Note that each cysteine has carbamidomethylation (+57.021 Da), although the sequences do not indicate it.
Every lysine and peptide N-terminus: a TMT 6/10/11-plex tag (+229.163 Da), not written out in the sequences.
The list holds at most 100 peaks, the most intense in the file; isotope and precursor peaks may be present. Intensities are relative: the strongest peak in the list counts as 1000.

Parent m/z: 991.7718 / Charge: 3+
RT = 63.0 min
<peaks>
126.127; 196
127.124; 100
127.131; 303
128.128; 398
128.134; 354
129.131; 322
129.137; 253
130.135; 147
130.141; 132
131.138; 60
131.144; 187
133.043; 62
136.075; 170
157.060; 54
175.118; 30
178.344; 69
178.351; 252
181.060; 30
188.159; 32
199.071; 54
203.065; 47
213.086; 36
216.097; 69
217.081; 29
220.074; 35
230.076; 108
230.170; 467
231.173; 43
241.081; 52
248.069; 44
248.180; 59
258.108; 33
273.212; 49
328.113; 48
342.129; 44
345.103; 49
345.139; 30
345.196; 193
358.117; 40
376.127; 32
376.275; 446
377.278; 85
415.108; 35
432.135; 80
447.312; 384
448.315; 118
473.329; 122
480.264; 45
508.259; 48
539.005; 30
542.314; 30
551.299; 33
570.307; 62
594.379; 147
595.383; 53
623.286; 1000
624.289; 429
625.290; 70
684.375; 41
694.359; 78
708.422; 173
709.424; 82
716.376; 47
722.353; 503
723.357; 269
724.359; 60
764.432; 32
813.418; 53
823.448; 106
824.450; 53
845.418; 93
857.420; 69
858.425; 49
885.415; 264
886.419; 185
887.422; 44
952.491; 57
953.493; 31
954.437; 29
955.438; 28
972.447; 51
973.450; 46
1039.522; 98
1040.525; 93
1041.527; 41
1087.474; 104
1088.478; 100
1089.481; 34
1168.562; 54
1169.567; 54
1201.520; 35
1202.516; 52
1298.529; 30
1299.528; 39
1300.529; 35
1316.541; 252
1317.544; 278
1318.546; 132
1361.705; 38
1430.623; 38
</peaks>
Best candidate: DYDVYSDNDICSQESEDNFAK as its M+1 isotope
Match probability: 80%
Other candidates: DYDVYSDNDICSQ(deam)ESEDNFAK 5%
Taxon: Homo sapiens
Annotation, taking the likeliest candidate: 623.286 (b3); 722.353 (b4); 230.170 (intact tag); 376.275 (y1); 624.289 (b3 M+1); 128.128 (reporter); 447.312 (y2); 128.134 (reporter); 129.131 (reporter); 127.131 (reporter); 1317.544 (b9 M+1); 723.357 (b4 M+1); 885.415 (b5); 129.137 (reporter); 1316.541 (b9); 126.127 (reporter); 345.196 (b1); 131.144 (reporter); 886.419 (b5 M+1); 708.422 (y4); 136.075 (imm Y); 594.379 (y3); 130.135 (reporter); 1318.546 (b9 M+2); 130.141 (reporter); 448.315 (y2 M+1); 230.076 (internal-DN); 823.448 (y5); 1087.474 (b7); 127.124 (reporter); 1088.478 (b7 M+1); 1039.522 (y7); 1040.525 (y7 M+1); 377.278 (y1 M+1); 709.424 (y4 M+1); 432.135 (internal-SDND); 694.359 (a4); 625.290 (b3 M+2); 857.420 (a5); 216.097 (internal-SQ); 133.043 (imm C(cam)); 131.138 (reporter); 724.359 (b4 M+2); 952.491 (y6); 199.071 (internal-ES-H2O); 1169.567 (y8 M+1); 1168.562 (y8); 824.450 (y5 M+1); 595.383 (y3 M+1); 1202.516 (b8 M+1); 972.447 (b6); 345.103 (internal-DND); 858.425 (a5 M+1); 508.259 (b2); 203.065 (internal-SD); 973.450 (b6 M+1); 480.264 (a2); 887.422 (b5 M+2); 248.069 (internal-CS); 231.173 (intact tag M+1); 1041.527 (y7 M+2); 358.117 (internal-CSQ-H2O); 1299.528 (b9-NH3); 1201.520 (b8); 220.074 (internal-CS-CO); 1300.529 (b9-NH3 M+1); 1089.481 (b7 M+2); 258.108 (internal-QE); 376.127 (internal-CSQ); 953.493 (y6 M+1); 345.139 (internal-SQE); 1298.529 (b9-H2O); 217.081 (internal-ES); 954.437 (b6-H2O); 955.438 (b6-H2O M+1)

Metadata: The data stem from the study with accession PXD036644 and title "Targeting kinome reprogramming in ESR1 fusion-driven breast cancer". Organisms in this study: Homo sapiens and Mus musculus. Sample conditions: material: patient-derived xenograft tumor; clinical group: ER-positive breast cancer; fraction: 04. Digestion protease: trypsin. These are HCD spectra acquired on LTQ Orbitrap.